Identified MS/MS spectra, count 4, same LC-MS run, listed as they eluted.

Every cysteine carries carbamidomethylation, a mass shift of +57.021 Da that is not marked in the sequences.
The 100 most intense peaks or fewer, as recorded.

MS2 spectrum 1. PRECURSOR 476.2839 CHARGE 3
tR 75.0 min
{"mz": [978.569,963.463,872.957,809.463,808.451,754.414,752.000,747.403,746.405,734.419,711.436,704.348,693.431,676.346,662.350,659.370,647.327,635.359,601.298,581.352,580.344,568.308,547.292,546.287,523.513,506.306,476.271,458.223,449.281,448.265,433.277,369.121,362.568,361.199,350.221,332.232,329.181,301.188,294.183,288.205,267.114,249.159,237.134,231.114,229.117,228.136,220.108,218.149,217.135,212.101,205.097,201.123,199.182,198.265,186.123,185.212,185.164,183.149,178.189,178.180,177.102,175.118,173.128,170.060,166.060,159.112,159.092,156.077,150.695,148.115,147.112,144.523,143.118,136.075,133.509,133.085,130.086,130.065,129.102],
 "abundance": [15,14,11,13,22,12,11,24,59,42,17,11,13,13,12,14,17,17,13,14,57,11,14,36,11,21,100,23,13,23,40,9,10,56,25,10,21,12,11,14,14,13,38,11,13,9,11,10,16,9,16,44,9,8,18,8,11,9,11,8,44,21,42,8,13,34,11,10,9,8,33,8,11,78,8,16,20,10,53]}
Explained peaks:
129.10 y1-H2O
130.09 y1-NH3
147.11 y1
148.12 y1 13C
237.13 b2
332.23 y3
350.22 b3
433.28 y4
449.28 b4
506.31 b5
580.34 y5
581.35 y5 13C
693.43 y6
734.42 b7
808.45 y7
978.57 y9
Peptide: VHLVGIDIFTGKK, 99%
Modifications: none
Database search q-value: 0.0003

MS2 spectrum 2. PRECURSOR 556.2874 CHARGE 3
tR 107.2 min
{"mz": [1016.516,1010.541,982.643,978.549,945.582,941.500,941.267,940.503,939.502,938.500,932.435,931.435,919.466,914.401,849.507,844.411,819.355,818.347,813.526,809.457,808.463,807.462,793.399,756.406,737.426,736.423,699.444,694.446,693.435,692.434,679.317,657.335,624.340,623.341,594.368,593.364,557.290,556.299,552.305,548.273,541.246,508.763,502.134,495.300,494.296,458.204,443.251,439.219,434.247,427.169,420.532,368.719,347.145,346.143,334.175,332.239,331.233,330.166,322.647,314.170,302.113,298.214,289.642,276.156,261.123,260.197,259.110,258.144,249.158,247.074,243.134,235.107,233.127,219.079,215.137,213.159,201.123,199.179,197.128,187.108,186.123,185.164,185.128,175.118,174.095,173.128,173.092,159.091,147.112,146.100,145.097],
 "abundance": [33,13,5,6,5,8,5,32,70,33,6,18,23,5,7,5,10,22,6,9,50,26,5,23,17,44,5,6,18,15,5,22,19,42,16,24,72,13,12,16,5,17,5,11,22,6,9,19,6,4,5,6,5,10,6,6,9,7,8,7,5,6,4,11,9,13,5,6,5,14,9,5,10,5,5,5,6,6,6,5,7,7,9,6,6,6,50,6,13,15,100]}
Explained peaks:
147.11 y1
159.09 immonium W
258.14 y2-H2O
276.16 y2
298.21 int(IIA)
368.72 y6^2
439.22 y3
552.31 y4
623.34 y5
624.34 y5 13C
736.42 y6
737.43 y6 13C
818.35 b6
819.36 b6 13C
849.51 y7
914.40 b7-NH3
931.44 b7
932.44 b7 13C
978.55 y8
Peptide: MKDWQEIIALYEK, 99%
Modifications: none
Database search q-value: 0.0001

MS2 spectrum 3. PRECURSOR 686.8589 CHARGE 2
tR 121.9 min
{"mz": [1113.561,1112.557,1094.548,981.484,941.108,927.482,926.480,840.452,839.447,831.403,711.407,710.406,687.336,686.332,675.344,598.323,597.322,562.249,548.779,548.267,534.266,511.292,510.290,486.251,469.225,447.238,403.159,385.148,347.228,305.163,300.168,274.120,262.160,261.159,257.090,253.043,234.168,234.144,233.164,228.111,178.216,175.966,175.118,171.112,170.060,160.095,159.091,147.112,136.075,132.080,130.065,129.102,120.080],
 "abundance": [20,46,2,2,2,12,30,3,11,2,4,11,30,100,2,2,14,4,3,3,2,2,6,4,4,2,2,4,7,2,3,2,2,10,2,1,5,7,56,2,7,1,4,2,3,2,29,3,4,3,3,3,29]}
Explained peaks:
120.08 immonium F
129.10 y1-H2O
136.08 immonium Y
147.11 y1
159.09 immonium W
160.10 immonium W 13C
233.16 a2
234.14 y2
234.17 a2 13C
261.16 b2
262.16 b2 13C
274.12 int(WS)
300.17 int(IW)
347.23 y3
385.15 int(WSE-H2O)
403.16 int(WSE)
447.24 b3
510.29 y4
511.29 y4 13C
534.27 b4
548.27 y9-NH3^2
597.32 y5
598.32 y5 13C
710.41 y6
711.41 y6 13C
839.45 y7
840.45 y7 13C
926.48 y8
927.48 y8 13C
1094.55 y9-H2O
1112.56 y9
1113.56 y9 13C
Peptide: FIWSEISYLSK, 99%
Modifications: none
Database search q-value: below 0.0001

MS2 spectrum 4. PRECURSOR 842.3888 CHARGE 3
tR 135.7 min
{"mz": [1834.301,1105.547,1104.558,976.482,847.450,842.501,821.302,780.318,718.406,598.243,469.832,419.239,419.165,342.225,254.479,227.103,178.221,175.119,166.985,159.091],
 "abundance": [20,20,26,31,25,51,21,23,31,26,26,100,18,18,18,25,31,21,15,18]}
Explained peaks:
159.09 immonium W
175.12 y1
227.10 int(PE)
419.24 y3
718.41 y5
780.32 b7
847.45 y6
976.48 y7
1104.56 y8
Peptide: (pyro)-QAPEENQPTNESLQEEWIPFR, 90%
Modifications: cyclisation to pyroglutamate on the N-terminus
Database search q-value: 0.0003

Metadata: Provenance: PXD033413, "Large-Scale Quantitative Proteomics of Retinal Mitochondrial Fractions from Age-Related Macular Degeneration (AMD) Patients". The material is from Homo sapiens. Digestion protease: trypsin. Which instrument? Orbitrap Fusion Lumos.